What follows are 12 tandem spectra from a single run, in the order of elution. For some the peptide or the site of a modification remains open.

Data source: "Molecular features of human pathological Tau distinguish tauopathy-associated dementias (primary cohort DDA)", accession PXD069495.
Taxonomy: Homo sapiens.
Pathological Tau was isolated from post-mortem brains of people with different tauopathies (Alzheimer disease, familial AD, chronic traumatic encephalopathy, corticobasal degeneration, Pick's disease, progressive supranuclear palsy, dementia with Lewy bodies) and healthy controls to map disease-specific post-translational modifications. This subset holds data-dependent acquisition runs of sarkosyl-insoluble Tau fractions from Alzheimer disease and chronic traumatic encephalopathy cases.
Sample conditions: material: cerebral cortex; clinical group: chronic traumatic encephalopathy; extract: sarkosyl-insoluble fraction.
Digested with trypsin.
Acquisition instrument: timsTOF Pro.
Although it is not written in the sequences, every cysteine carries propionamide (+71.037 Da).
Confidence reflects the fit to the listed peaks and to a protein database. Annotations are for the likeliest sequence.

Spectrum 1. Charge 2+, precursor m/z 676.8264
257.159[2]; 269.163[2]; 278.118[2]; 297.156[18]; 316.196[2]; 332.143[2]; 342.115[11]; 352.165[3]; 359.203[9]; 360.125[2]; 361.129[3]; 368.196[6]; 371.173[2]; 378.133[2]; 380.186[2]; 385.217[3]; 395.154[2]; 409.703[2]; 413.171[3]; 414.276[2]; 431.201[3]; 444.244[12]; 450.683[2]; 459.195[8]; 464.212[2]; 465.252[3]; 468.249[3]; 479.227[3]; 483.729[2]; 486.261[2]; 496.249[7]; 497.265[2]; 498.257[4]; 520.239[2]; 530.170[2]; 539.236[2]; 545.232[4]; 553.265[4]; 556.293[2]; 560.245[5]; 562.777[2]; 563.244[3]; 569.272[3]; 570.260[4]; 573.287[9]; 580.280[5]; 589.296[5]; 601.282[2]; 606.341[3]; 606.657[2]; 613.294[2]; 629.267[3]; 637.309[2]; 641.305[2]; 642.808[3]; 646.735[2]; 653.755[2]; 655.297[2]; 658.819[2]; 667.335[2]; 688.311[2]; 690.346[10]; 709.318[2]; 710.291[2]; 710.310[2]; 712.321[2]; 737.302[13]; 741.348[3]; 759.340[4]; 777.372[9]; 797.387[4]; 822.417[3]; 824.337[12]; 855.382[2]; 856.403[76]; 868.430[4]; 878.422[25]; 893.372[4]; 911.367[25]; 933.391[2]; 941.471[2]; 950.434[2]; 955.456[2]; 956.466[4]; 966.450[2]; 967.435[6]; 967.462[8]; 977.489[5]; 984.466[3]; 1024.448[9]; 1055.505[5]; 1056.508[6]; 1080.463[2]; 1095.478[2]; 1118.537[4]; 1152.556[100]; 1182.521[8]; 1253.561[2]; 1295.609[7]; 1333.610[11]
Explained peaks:
- 464.212: y4
- 737.302: y7 +GSE
- 824.337: y8 +S
- 911.367: y9 +S
- 1024.448: y10 +L
- 1095.478: y11 +A
- 1182.521: y12 +S
- 1253.561: y13 +A
- 893.372: y9-H2O
- 539.236: y11-H2O++
Best match: VASALSSGSESSDR (0.90)
Explained intensity: 13%
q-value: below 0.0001
Protein match: Adenomatous polyposis coli protein 2 (APC2, O95996)
Taxon: Homo sapiens
Apparently also in the isolation window: AQPAQPADEPAEK, 2+, precursor 676.33. Ions: b3 297.156, y4 444.244, b5 496.249, y5 573.287, y6 688.311, y8 856.403, y9 984.466, y11 1152.556

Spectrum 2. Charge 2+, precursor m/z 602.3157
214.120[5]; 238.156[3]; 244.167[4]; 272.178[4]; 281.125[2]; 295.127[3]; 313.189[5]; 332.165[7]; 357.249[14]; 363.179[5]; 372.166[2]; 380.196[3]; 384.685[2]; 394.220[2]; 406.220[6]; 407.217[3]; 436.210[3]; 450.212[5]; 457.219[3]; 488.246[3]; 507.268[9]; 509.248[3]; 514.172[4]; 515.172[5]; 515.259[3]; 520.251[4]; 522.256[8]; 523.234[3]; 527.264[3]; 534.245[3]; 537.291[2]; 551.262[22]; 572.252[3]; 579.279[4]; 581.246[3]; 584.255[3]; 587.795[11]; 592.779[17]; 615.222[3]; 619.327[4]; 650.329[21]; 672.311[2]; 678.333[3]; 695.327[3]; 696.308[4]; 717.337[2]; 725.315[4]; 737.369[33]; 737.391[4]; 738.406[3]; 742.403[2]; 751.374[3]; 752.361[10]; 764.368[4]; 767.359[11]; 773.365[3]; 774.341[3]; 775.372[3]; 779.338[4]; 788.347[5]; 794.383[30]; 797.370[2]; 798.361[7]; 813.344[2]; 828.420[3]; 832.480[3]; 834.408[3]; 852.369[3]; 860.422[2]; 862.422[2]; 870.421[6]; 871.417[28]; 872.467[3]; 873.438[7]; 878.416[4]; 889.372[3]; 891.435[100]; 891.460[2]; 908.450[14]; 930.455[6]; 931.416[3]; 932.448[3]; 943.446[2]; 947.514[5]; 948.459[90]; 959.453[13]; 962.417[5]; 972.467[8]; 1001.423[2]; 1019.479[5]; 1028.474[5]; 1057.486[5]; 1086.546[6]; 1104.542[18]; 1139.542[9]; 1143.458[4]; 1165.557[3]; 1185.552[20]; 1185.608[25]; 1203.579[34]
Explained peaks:
- 551.262: y4
- 650.329: y5 +V
- 737.369: y6 +S
- 794.383: y7 +G
- 891.435: y8 +P
- 948.459: y9 +G
- 1104.542: y11 +GV
- 313.189: b4
- 930.455: y9-H2O
- 515.259: y10-H2O++
- 1086.546: y11-H2O
- 238.156: b3-H2O
- 214.120: GVG internal
Best match: VGVGPGSVCTTR (0.99)
Explained intensity: 41%
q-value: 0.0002
Protein match: GMP reductase 1 (GMPR, P36959)
Taxon: Homo sapiens

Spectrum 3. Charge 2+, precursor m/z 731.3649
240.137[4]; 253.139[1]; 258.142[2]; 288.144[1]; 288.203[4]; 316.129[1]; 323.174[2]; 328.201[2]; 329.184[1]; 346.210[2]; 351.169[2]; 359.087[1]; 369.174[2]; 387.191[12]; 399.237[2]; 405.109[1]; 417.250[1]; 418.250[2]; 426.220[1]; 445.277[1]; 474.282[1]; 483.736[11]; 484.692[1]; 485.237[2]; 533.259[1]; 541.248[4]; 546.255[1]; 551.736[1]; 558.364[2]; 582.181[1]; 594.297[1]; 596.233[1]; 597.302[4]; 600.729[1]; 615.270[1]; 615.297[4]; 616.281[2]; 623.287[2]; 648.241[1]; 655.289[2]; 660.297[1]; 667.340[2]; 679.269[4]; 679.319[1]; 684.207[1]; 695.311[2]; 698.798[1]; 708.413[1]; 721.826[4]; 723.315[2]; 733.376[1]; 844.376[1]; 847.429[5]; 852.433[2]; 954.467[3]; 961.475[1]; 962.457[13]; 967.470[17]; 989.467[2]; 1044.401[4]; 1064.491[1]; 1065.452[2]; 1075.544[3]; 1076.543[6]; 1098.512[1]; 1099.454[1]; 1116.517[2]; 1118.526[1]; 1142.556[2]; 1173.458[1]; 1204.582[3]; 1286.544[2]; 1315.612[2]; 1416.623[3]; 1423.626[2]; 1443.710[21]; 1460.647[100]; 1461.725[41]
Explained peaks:
- 346.210: y3 +QAK
- 445.277: y4 +V
- 558.364: y5 +L
- 847.429: y7 +DC
- 962.457: y8 +D
- 1075.544: y9 +I
- 1204.582: y10 +E
- 258.142: b2 +EK
- 387.191: b3 +E
- 615.297: b5 +ID
- 1116.517: b9
- 1315.612: b11 +QA
- 329.184: y3-NH3
- 240.137: b2-H2O
- 369.174: b3-H2O
- 1098.512: b9-H2O
- 1461.725: p
Best match: EKEIDDCLVQAK (0.99)
Explained intensity: 28%
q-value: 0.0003
Protein match: Receptor expression-enhancing protein 1 (REEP1, Q9H902)
Taxon: Homo sapiens

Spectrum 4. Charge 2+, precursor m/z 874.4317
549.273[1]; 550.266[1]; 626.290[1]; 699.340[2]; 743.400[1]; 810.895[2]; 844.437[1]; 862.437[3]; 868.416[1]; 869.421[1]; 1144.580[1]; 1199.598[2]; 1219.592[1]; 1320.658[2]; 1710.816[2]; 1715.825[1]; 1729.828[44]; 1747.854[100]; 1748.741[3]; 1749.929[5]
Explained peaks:
- 549.273: y4
- 862.437: y7 +ELA
- 1219.592: y10 +DNK
- 1320.658: y11 +T
- 1199.598: b11
- 844.437: y7-H2O
- 626.290: b6-H2O
- 868.416: b8-H2O
- 1747.854: p
- 869.421: b8-H2O M+1
Best match: QGLETDNKELACEVK (0.90)
Explained intensity: 65%
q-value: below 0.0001
Protein match: Myosin-10 (MYH10, P35580)
Taxon: Homo sapiens

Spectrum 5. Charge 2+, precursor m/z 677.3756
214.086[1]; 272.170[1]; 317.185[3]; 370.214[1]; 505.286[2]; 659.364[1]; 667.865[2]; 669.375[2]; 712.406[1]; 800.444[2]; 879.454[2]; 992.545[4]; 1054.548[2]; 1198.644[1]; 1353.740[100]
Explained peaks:
- 272.170: y2 +PR
- 505.286: y8++
- 992.545: y8-NH3
- 214.086: b3-H2O
- 879.454: b9-NH3
- 1353.740: p
Best match: SSGIIANRPWPR (0.60)

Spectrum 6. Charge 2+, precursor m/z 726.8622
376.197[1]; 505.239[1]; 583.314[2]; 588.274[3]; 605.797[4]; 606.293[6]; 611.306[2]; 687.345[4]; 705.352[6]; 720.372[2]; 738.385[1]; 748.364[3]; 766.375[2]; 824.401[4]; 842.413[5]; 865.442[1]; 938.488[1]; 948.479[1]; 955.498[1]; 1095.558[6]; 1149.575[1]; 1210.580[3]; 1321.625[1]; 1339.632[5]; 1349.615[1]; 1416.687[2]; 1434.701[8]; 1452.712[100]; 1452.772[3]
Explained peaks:
- 376.197: y4
- 505.239: y5 +E
- 705.352: y7 +SL
- 1095.558: y10 +YNL
- 748.364: b6
- 948.479: b8 +SL
- 687.345: y7-H2O
- 720.372: a6
- 1452.712: p
Best match: [Acetyl]-LAMYNLSLEGSGR (0.90)
Explained intensity: 68%
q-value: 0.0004
Protein match: Cysteine-rich protein 2-binding protein (KAT14, Q9H8E8)
Taxon: Homo sapiens

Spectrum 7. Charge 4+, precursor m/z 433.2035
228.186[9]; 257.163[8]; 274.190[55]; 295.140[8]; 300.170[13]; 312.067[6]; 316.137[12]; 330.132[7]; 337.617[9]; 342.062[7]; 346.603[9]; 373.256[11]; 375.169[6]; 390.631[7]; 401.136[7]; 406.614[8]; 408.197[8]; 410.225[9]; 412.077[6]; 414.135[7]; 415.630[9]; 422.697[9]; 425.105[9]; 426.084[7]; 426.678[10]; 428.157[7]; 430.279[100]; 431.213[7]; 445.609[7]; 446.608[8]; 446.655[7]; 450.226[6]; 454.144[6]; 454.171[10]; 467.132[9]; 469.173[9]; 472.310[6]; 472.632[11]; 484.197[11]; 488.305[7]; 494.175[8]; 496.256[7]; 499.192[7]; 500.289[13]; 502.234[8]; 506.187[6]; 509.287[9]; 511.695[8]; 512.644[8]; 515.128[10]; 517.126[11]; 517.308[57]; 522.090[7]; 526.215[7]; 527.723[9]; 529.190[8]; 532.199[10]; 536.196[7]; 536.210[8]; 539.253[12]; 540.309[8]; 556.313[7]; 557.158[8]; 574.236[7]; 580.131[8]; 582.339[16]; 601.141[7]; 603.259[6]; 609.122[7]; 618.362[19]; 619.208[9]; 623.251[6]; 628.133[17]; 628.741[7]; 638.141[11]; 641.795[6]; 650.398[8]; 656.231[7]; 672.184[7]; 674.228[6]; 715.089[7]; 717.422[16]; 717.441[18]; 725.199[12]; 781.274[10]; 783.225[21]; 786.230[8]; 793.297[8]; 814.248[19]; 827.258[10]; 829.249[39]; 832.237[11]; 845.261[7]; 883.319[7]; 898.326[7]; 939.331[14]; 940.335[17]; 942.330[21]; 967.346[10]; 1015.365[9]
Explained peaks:
- 274.190: y2 +VR
- 430.279: y4 +VG
- 517.308: y5 +S
- 257.163: y2-NH3
- 500.289: y5-NH3
- 556.313: y6-H2O
- 469.173: GYTM[Oxidation] internal
Best match: CPDGYTM[Oxidation]ITSGSVGVR (0.55)

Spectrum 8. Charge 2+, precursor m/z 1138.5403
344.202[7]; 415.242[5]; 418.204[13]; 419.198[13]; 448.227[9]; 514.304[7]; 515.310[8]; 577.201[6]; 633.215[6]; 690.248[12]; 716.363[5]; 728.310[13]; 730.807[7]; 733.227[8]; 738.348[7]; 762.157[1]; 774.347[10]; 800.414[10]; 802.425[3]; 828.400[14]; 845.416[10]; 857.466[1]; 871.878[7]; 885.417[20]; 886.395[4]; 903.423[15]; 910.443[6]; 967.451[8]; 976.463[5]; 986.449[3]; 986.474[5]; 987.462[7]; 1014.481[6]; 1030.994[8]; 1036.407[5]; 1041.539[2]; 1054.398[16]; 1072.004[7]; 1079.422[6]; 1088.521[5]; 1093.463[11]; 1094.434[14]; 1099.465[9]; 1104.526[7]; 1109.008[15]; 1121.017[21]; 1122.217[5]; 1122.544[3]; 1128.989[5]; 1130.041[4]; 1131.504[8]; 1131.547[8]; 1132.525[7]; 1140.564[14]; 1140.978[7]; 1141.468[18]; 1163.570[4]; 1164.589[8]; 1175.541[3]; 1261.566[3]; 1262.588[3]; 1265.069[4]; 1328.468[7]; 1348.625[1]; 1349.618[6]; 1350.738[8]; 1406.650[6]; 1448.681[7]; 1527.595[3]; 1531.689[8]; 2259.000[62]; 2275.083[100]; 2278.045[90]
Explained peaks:
- 418.204: y4
- 828.400: y8
- 885.417: y9 +G
- 986.474: y10 +T
- 1261.566: y13 +SST
- 344.202: b3 +MVL
- 415.242: b4 +A
- 514.304: b5 +V
- 716.363: b7 +SD
- 1448.681: b15
- 1014.481: y21-H2O++
- 1130.041: p-NH3++
Best match: MVLAVSDGELSSTTGPQGQGEGR (0.90)
Explained intensity: 12%
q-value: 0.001
Protein match: Regulator of G-protein signaling 14 (RGS14, O43566)
Taxon: Homo sapiens

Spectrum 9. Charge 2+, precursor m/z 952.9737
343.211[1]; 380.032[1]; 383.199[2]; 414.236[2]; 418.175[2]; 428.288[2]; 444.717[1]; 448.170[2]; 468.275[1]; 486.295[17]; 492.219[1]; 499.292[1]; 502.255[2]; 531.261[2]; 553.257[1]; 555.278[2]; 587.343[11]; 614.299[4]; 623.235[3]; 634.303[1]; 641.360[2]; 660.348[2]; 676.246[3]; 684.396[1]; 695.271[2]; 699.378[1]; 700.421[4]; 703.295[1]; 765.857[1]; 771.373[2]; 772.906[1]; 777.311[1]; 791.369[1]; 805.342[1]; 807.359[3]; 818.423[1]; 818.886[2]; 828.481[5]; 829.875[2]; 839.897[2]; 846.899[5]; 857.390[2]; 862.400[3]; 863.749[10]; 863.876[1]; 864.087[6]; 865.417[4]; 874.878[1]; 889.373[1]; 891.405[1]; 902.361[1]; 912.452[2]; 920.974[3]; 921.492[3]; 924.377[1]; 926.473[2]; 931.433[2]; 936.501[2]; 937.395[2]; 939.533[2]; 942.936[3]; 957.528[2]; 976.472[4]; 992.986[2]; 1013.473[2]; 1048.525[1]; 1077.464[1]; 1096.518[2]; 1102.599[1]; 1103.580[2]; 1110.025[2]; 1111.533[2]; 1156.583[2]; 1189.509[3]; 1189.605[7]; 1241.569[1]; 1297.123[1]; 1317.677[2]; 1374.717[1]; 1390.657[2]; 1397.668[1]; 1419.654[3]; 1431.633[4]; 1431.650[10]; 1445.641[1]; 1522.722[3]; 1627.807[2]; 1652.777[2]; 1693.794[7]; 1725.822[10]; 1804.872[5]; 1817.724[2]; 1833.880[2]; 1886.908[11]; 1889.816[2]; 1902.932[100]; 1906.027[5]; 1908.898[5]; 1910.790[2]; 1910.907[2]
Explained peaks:
- 486.295: y4
- 587.343: y5 +T
- 700.421: y6 +L
- 828.481: y7 +Q
- 957.528: y8 +E
- 1189.605: y10 +TM
- 1317.677: y11 +Q
- 1374.717: y12 +G
- 846.899: y15++ +GNM[Oxidation]
- 531.261: b5
- 1077.464: b10
- 1419.654: b13 +QLT
- 468.275: y4-H2O
- 939.533: y8-H2O
- 1013.473: b10-CH4SO
- 920.974: p-CH4SO++
Best match: VIGNM[Oxidation]GQTMEQLTPELK (0.99)
Explained intensity: 18%
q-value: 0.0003
Protein match: Apolipoprotein B-100 (APOB, P04114)
Taxon: Homo sapiens

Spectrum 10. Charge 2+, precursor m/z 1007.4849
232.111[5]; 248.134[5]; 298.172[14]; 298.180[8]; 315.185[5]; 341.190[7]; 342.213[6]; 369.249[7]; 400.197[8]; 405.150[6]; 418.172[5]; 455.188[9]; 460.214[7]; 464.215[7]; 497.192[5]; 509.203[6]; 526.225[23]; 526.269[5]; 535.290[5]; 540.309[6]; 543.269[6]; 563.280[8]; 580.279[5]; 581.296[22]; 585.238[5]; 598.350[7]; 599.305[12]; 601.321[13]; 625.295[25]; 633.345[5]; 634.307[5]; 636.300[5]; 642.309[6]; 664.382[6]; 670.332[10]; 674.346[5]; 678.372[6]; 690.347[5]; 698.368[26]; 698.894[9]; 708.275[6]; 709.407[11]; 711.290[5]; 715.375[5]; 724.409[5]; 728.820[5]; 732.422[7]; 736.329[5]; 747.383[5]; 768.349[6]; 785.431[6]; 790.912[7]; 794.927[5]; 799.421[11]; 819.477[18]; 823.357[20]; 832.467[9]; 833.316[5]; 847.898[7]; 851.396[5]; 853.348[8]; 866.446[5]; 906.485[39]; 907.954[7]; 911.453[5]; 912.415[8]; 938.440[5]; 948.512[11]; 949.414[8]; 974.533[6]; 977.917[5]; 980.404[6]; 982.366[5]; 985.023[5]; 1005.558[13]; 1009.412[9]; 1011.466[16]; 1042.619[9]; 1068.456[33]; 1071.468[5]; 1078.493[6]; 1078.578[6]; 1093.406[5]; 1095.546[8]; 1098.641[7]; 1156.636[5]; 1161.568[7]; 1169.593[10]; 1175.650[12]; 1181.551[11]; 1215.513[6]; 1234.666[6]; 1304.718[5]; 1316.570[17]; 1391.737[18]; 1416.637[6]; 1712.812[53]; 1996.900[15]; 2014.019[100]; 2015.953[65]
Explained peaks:
- 1068.456: y10
- 1215.513: y11 +F
- 1316.570: y12 +T
- 1712.812: y16
- 599.305: b6
- 698.368: b7 +V
- 799.421: b8 +T
- 1161.568: b12
- 526.225: y10-NH3++
- 847.898: y16-H2O++
- 581.296: b6-H2O
Best match: SDVPSLVTFGGTPYTDSDR (0.90)
Explained intensity: 20%
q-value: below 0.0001
Protein match: Kelch-like protein 26 (KLHL26, Q53HC5)
Taxon: Homo sapiens

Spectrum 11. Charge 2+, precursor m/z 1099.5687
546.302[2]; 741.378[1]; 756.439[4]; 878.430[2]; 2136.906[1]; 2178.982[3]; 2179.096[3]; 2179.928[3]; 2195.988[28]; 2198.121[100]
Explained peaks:
- 546.302: y4
- 756.439: y6 +PI
- 741.378: b7
- 878.430: b8 +H
- 2198.121: p
Best match: AVDDLNLHSYSNLPIWVNK (0.60)

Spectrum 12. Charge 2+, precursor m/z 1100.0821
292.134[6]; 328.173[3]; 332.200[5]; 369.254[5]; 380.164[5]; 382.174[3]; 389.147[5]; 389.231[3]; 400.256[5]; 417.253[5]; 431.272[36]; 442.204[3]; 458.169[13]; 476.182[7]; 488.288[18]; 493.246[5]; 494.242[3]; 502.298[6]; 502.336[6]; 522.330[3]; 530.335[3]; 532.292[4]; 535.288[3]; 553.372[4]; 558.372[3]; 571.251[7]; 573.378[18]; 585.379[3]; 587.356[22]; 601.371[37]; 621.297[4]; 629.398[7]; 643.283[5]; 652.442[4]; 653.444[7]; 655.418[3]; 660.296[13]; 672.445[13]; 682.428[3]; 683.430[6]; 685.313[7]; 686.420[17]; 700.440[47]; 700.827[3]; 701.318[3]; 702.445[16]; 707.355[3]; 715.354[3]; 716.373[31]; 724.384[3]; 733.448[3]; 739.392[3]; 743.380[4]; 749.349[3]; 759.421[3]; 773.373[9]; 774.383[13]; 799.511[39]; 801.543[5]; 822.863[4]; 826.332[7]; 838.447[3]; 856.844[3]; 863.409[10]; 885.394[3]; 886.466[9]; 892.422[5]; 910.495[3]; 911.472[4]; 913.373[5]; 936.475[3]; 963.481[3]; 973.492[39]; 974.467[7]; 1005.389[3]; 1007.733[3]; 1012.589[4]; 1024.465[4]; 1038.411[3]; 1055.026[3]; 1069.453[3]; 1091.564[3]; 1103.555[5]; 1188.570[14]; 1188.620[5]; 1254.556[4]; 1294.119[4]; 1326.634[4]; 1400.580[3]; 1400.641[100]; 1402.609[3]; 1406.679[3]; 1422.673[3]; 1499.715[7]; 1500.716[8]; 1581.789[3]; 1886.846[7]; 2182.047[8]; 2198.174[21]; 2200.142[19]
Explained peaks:
- 532.292: y4
- 716.373: y6 +PS
- 863.409: y7 +M[Oxidation]
- 1188.570: y10 +PEV
- 1400.641: y12 +PD
- 700.827: y12++
- 1499.715: y13 +V
- 332.200: b3 +AFL
- 431.272: b4 +V
- 488.288: b5 +G
- 601.371: b6 +I
- 700.440: b7 +V
- 799.511: b8 +V
- 1581.789: y14-NH3
- 682.428: b7-H2O
- 573.378: a6
- 672.445: a7
- 1091.564: p-NH3++
- 417.253: FLVG internal
- 1500.716: y13 M+1
Best match: AFLVGIVVPDPEVM[Oxidation]PSWAQK (0.99)
Explained intensity: 46%
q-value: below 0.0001
Protein match: Long-chain-fatty-acid--CoA ligase 6 (ACSL6, Q9UKU0)
Taxon: Homo sapiens